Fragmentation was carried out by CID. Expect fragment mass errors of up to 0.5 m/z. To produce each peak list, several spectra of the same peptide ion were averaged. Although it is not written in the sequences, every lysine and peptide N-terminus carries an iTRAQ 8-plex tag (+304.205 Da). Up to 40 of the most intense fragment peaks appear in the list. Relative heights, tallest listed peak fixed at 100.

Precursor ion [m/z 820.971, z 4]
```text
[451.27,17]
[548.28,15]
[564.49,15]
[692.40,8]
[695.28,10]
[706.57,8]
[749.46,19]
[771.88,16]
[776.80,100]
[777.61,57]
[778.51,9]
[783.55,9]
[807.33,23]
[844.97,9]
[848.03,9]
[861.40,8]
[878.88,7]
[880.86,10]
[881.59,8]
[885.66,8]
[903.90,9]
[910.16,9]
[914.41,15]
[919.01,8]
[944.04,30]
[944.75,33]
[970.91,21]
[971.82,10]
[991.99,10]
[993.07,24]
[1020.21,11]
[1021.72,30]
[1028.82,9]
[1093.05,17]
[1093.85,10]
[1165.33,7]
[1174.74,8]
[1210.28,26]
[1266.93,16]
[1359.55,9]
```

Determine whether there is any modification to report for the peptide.
None to report.

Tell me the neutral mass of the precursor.
Taking the proton mass 1.00728 off the m/z and then multiplying by 4 gives 3279.855 Da.

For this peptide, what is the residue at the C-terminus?
Lysine [K].

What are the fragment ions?
y1 +K: 451.27
y2 +L: 564.49
y3 +Q: 692.40
y4 +G: 749.46
b7++: 706.57
b8++ +M: 771.88
b10++ +VD: 878.88
b11++ +A: 914.41
b12++ +I: 970.91
b13++ +D: 1028.82
b14++ +E: 1093.05
b15++ +Y: 1174.74
b16++ +A: 1210.28
b17++ +I: 1266.93
b19++ +GQ: 1359.55

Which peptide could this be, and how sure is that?
1. KGIEVLYMVDAIDEYAIGQLK (0.99)

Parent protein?
Heat shock protein 90-2 (HSP90-2, P55737), residues 485 to 505 (not unique: other genes encoding it, 1).